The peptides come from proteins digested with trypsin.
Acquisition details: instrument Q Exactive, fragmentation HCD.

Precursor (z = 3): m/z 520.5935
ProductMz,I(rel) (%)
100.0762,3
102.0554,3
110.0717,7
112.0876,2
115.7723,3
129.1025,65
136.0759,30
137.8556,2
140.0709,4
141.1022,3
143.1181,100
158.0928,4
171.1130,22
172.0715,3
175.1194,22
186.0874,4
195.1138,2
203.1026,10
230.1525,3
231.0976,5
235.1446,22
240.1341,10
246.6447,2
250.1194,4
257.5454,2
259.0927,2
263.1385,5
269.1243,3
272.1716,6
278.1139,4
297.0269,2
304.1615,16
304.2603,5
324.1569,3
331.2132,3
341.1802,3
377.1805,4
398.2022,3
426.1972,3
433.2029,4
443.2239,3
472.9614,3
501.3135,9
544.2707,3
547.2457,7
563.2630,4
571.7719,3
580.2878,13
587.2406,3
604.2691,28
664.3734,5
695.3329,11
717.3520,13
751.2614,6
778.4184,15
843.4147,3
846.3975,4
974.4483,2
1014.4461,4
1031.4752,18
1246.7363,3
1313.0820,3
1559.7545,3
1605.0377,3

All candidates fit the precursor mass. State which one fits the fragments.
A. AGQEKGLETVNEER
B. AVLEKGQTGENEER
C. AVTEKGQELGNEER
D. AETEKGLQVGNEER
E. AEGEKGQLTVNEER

Answer: C
Totals of matched b and y ions: 4 for A, 6 for B, 13 for C, 5 for D and 4 for E.

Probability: 0.99
Matched peaks: 175.12 (y1); 304.16 (y2); 433.20 (y3); 547.25 (y4); 604.27 (y5); 717.35 (y6); 846.40 (y7); 974.45 (y8); 1031.48 (y9); 580.29 (y10++); 695.33 (y12++); 171.11 (b2); 843.41 (b8); 158.09 (y1-NH3); 587.24 (y5-NH3); 1014.45 (y9-NH3); 571.77 (y10-NH3++); 143.12 (a2); 1559.75 (precursor); 172.07 (int GN); 186.09 (int GQ); 203.10 (int TE-CO); 231.10 (int TE); 259.09 (int EE); 443.22 (int EKGQ); 102.06 (immonium E); 112.09 (immonium R-NH3)